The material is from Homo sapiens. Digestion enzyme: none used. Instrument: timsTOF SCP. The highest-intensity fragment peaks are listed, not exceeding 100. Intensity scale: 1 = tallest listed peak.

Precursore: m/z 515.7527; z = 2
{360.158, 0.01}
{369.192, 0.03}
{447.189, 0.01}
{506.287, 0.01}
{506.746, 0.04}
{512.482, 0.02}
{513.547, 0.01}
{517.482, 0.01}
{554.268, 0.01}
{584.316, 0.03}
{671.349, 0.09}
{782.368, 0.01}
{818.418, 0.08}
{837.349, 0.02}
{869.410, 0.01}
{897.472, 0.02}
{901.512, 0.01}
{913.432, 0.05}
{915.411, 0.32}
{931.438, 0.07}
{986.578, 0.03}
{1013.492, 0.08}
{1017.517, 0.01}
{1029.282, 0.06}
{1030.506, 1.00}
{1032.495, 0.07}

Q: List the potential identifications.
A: DPFSSKHNV (0.99)

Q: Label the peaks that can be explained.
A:
360.158,b3
369.192,y3
447.189,b4
506.746,prec-H2O(2+)
584.316,y5
671.349,y6
818.418,y7
897.472,y8-H2O
1030.506,prec

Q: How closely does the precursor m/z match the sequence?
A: Theoretical m/z 515.7513; mass error +2.8 ppm.